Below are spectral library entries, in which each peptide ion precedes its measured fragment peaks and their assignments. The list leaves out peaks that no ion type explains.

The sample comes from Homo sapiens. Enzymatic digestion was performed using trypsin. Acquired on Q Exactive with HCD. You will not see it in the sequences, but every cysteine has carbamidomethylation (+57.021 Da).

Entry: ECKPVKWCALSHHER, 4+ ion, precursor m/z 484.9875
102.055 16.4 <a1>
110.071 100.0 <imm H>
133.043 23.0 <imm C(cam)>
159.091 61.7 <imm W>
169.133 56.4 <int PV-CO>
175.119 50.3 <y1>
185.128 36.6 <int AL>
197.129 22.3 <int PV>
204.080 12.4 <int CA-CO>
221.114 50.0 <y3++>
232.074 14.4 <int CA>
289.132 12.1 <int CK>
289.643 22.0 <y4++>
304.161 39.7 <y2>
325.223 27.2 <int KPV>
333.159 18.2 <y5++>
347.116 11.6 <int WC>
425.219 26.1 <y7++>
441.219 73.9 <y3>
441.883 14.1 <y10+++>
442.217 21.5 <y10+++ 13C>
480.484 56.0 <prec-H2O++++>
480.735 45.3 <prec-NH3++++>
496.722 17.3 <y8-NH3++>
497.215 16.3 <b4-H2O>
505.235 58.4 <y8++>
507.257 52.3 <y12+++>
507.591 53.9 <y12+++ 13C>
549.955 13.8 <y13+++>
578.278 38.0 <y4>
589.762 28.2 <y9-NH3++>
596.285 30.3 <b5-H2O>
598.274 67.2 <y9++>
662.322 52.3 <y10++>
665.310 65.0 <y5>
711.859 20.7 <y11++>
760.380 21.5 <y12++>
778.393 33.8 <y6>
849.430 42.8 <y7>
1009.459 33.7 <y8>
1195.540 13.1 <y9>
Probability correct: 99%

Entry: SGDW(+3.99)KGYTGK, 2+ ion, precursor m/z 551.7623
117.066 9.1 <a2>
129.102 100.0 <y1-H2O>
130.086 24.1 <y1-NH3>
136.075 6.8 <imm Y>
145.060 23.5 <b2>
147.112 35.4 <y1>
186.123 9.6 <y2-H2O>
204.134 35.1 <y2>
260.087 23.4 <b3>
305.181 20.9 <y3>
413.708 12.7 <y7-NH3++>
450.159 6.5 <b4>
468.242 6.2 <y4>
479.733 6.5 <y8++>
507.255 6.6 <y5-H2O>
508.244 12.2 <y9++>
525.266 46.7 <y5>
542.751 7.5 <prec-H2O++>
653.359 33.2 <y6>
798.337 7.6 <b7>
826.403 6.1 <y7-NH3>
843.435 9.6 <y7>
899.380 5.8 <b8>
958.459 8.1 <y8>
Probability correct: 90%